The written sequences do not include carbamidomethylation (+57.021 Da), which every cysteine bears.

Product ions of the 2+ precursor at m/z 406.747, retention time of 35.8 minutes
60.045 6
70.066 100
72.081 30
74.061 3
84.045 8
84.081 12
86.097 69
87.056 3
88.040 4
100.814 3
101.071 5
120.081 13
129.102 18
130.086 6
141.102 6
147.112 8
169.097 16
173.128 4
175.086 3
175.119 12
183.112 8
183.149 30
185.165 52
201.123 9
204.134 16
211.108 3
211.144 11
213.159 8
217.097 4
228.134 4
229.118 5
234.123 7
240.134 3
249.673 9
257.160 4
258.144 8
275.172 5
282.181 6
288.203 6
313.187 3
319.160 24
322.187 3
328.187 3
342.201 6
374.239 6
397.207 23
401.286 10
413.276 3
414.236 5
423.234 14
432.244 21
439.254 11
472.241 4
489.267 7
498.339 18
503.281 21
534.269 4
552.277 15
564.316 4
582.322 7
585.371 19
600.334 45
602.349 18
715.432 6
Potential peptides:
  PLLDVQK [95%]
Modifications: none
Matched intensity: 46%
Cleavages seen: 6 of 6
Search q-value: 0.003
Measured neutral mass: 811.479 Da
Order not fixed by the main ion series: none
Peaks accounted for: 70.066 -> Imm-P, 72.081 -> Imm-V, 84.045 -> Imm-Q-NH3, 84.081 -> Imm-K-NH3, 86.097 -> Imm-L/I, 88.040 -> Imm-D, 101.071 -> Imm-Q, 129.102 -> y1-H2O, 130.086 -> y1-NH3, 147.112 -> y1, 183.149 -> a2, 211.144 -> b2, 257.160 -> y2-H2O, 258.144 -> y2-NH3, 275.172 -> y2, 328.187 -> internal LDV, 342.201 -> internal LLD, 374.239 -> y3, 439.254 -> b4, 472.241 -> y4-NH3, 489.267 -> y4, 602.349 -> y5, 715.432 -> y6

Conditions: Organism: Schistosoma mansoni. Sample conditions: material: esophageal fragment of adult worm; time: adult, 45 days after mouse infection. The protease here was trypsin. Which instrument? Q Exactive HF.